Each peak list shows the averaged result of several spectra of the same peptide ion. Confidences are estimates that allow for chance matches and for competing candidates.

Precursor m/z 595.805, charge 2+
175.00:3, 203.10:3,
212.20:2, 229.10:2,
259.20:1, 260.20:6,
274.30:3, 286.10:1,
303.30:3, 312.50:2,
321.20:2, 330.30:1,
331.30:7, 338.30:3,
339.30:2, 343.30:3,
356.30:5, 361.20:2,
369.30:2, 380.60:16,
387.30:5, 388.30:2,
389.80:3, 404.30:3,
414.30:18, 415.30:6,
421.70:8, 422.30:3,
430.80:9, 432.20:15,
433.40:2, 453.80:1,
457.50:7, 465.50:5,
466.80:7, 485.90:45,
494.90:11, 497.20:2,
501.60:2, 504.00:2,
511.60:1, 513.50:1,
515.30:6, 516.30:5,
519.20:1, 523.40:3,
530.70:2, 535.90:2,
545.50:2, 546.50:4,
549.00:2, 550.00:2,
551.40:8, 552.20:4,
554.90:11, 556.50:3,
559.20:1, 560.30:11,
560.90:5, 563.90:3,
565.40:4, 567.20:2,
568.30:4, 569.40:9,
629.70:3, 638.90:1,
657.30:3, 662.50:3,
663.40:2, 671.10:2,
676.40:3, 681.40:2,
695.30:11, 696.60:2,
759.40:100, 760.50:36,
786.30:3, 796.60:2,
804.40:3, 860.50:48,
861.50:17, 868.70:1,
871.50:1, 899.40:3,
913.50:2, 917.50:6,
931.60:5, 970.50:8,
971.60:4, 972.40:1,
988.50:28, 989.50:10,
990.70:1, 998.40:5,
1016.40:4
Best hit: AMGATPM(ox)QIVR
Confidence in the match: very high
Alternative assignments: none
Modified residues: oxidation on M7; Molecular formula: C49H87N15O15S2; Theoretical neutral mass: 1189.5947 Da; Share of listed intensity explained: 69%; Bond coverage: 9 of 10; Protein match: D-methionine transport system permease protein MetI (metI, P31547); Taxon: Escherichia coli; Order taken from the database: P6-M7
Peak assignments: y2 +VR at 274.30, y3 +I at 387.30, y4 +Q at 515.30, y6 +PM(ox) at 759.40, y6 2+ at 380.60, y7 +T at 860.50, y7 2+ at 430.80, y8 +A at 931.60, y9 +G at 988.50, y9 2+ at 494.90, y10 2+ +M at 560.30, b2 +AM at 203.10, b3 +G at 260.20, b4 +A at 331.30, b5 +T at 432.20, b7 +PM(ox) at 676.40, b8 +Q at 804.40, b9 +I at 917.50, b10 +V at 1016.40, y3-H2O at 369.30, y9-H2O at 970.50, y9-H2O 2+ at 485.90, b5-H2O at 414.30, b8-H2O at 786.30, b9-H2O at 899.40, b10-H2O at 998.40, b5-H2O iso1 at 415.30, b5 iso1 at 433.40, y6 iso1 at 760.50, y7 iso1 at 861.50, y9 iso1 at 989.50

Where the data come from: Derived from Escherichia coli. Acquired with CID fragmentation. Low-resolution MS/MS; allow 0.5 m/z on fragment masses.